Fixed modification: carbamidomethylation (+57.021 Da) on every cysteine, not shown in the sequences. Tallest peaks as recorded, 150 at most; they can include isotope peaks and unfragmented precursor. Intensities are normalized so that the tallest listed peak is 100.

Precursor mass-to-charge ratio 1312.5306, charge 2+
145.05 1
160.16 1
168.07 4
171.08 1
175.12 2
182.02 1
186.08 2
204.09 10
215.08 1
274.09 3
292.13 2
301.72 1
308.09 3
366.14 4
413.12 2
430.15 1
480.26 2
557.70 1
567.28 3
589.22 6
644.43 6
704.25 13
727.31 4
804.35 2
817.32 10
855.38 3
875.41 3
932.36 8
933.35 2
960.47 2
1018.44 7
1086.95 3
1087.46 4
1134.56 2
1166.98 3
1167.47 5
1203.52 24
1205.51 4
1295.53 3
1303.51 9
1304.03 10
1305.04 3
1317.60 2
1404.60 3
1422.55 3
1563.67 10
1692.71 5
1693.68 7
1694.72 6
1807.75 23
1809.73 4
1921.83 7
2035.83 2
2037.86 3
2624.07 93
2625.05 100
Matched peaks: y_1 (175.12), y_4 (480.26), y_5 (567.28), y_6 (727.31), y_7 (855.38), y_8 (1018.44), y_10 (1203.52), y_13 (1563.67), y_14 (1692.71), y_15 (1807.75), y_17 (2035.83), y_18(2+) (1086.95), y_19(2+) (1166.98), b_2 (292.13), b_4 (589.22), b_5 (704.25), b_6 (817.32), b_7 (932.36), prec-18(2+) (1303.51), prec (2624.07), int(CHD) (413.12), y_19(2+) iso1 (1167.47)
Rank 1: YQCHDIDECSLGQYQCSSFAR
ID confidence: 99%
Alternatives: n/a
Elemental formula: C108H158N32O39S3
Theoretical neutral mass: 2623.0526 Da
Mass error: -2.3 ppm
Bond coverage: 14 of 20
Organism: Homo sapiens
Observed mass: 2623.047 Da

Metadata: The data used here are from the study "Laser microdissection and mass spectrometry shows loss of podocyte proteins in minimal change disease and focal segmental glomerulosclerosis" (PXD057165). The sample was prepared from Homo sapiens. Observational proteomic study comparing podocyte proteins in laser-microdissected glomeruli from kidney biopsies of adults with minimal change disease and primary focal segmental glomerulosclerosis against membranous nephropathy (proteinuric control) and time-zero kidney transplant biopsies (nonproteinuric control). Each case was processed and analysed separately by label-free LC-MS/MS. Sample conditions: material: kidney glomeruli (laser-microdissected, FFPE biopsy); clinical group: minimal change disease. Protease for the digest: trypsin. Mass spectrometer used: Q Exactive.